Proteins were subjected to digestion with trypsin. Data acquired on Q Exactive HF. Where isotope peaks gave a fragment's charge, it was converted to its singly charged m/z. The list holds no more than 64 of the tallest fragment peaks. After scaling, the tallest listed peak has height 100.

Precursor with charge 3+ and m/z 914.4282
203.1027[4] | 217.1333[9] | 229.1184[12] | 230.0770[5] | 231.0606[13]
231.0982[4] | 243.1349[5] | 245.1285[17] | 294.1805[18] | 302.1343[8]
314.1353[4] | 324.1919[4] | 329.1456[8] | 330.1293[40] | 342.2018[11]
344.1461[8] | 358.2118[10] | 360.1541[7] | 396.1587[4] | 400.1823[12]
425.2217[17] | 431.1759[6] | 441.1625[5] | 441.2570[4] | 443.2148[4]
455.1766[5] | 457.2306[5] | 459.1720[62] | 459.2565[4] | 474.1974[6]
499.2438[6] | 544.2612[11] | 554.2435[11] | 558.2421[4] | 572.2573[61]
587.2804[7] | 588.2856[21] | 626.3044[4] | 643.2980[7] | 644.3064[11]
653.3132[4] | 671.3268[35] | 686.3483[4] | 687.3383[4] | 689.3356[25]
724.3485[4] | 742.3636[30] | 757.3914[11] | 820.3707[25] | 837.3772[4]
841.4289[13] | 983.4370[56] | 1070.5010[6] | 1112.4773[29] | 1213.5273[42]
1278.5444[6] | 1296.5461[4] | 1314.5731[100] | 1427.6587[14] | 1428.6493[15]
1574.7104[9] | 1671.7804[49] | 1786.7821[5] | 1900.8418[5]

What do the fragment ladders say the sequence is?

The neutral mass is 2740.263 Da for the 3+ precursor at m/z 914.4282.

Start at 19.018 (water plus a proton) and follow the y series from the C-terminus:
y2 294.1805: +275.1627 = possibly F + K (order not shown)
y3 425.2217: +131.0412 = M
y4 588.2856: +163.0639 = Y
y5 689.3356: +101.0500 = T
y6 820.3707: +131.0351 = M
y7 983.4370: +163.0663 = Y
y8 1112.4773: +129.0403 = E
y9 1213.5273: +101.0500 = T
y10 1314.5731: +101.0458 = T
y11 1427.6587: +113.0856 = L/I
y13 1671.7804: +244.1217 = possibly F + P, or L/I + M (order not shown)
y15 1900.8418: +229.0614 = possibly D + N (order not shown)
Whole peptide (MH+) minus the last y ion: 840.43 = an unread stretch

b-ion series, N-terminus onward, starting at 1.007 (a proton):
b2 231.0606: +230.0533 = perhaps D + D
b3 330.1293: +99.0687 = V
b4 459.1720: +129.0427 = E
b5 572.2573: +113.0853 = L/I
b6 671.3268: +99.0695 = V
b7 742.3636: +71.0368 = A
b8 841.4289: +99.0653 = V
b10 1070.5010: +229.0721 = possibly D + N (order not shown)

Together the steps give (230.0533 Da)VELVAV(229.0721 Da)(244.1217 Da)LTTEYMTYM(275.1627 Da), with each open stretch written as its mass. Leu and Ile weigh the same, so both are written L.

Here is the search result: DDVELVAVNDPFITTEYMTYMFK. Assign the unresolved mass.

The gap of 230.0533 is DD, calculated 230.054.
The gap of 229.0721 is ND, calculated 229.070.
The gap of 244.1217 is PF, calculated 244.121.
The gap of 275.1627 is FK, calculated 275.163.
Whole peptide: calculated 2740.265 Da, measured 2740.263.

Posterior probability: 0.99
Annotation:
203.1027	int TT
217.1333	int PF-CO
229.1184	int VE
230.0770	int ND
231.0606	b2
231.0982	int TE
243.1349	int EL
245.1285	int PF
294.1805	y2
302.1343	a3
324.1919	int VEL-H2O
329.1456	int VND
330.1293	b3
342.2018	int VEL
344.1461	int DVE
358.2118	int PFI
360.1541	int DPF
396.1587	int YMT
400.1823	int AVND
425.2217	y3
431.1759	a4
441.1625	b4-H2O
457.2306	int DVEL
459.1720	b4
459.2565	int PFIT
474.1974	int NDPF
544.2612	a5
554.2435	b5-H2O
572.2573	b5
588.2856	y4
653.3132	b6-H2O
671.3268	b6
689.3356	y5
724.3485	b7-H2O
742.3636	b7
820.3707	y6
841.4289	b8
983.4370	y7
1070.5010	b10
1112.4773	y8
1213.5273	y9
1314.5731	y10
1427.6587	y11
1671.7804	y13
1900.8418	y15